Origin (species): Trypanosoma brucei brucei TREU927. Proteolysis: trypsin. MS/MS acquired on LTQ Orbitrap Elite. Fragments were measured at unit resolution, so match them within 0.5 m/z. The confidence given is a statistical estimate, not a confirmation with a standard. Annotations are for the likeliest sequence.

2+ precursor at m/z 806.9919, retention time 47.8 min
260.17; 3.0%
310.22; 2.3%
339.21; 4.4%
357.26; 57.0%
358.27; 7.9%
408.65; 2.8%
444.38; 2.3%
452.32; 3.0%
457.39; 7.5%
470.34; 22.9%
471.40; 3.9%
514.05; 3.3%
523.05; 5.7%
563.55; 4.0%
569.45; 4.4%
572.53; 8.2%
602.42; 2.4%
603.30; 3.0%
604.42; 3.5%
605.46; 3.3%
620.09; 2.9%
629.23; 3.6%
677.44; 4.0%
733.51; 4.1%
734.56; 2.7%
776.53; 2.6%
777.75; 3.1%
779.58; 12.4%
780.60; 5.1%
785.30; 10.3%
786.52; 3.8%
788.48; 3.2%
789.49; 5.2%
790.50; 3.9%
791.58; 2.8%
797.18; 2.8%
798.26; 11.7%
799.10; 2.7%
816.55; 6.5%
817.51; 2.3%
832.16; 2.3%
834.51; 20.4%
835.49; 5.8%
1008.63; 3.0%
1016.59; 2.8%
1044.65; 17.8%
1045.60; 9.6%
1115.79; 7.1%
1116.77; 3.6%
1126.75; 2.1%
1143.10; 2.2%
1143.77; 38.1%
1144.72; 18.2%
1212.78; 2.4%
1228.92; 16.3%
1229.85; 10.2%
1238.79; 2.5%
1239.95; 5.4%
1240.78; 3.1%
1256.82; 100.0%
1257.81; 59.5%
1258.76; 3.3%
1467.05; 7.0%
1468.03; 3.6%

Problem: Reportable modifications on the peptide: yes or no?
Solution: No, there is none to report.

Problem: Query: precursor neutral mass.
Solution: Taking the proton mass 1.00728 off the m/z and then multiplying by 2 gives 1611.969 Da.

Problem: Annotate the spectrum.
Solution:
260.17: y2
339.21: y3-H2O
357.26: y3
358.27: y3+i
452.32: y4-H2O
470.34: y4
471.40: y4+i
569.45: y5
572.53: b11²⁺
733.51: b7
779.58: y7
780.60: y7+i
798.26: precursor-H2O²⁺
816.55: b8-H2O
834.51: b8
835.49: b8+i
1008.63: y10
1044.65: b10
1045.60: b10+i
1115.79: a11
1126.75: b11-NH3
1143.77: b11
1144.72: b11+i
1238.79: b12-H2O
1256.82: b12
1257.81: b12+i
1467.05: b14
1468.03: b14+i

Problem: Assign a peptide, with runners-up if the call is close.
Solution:
* RLTSFGATPLVLPLK: 0.99

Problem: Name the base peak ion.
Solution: The peak at m/z 1256.82 belongs to b12, i.e. the first 12 residues (RLTSFGATPLVL), charge 1+.

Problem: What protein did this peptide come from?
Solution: LysM domain-containing protein (Tb05.45E22.300, Q57Z45), residues 528 to 542.

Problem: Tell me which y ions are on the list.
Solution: y2, y3, y4, y5, y7 and y10.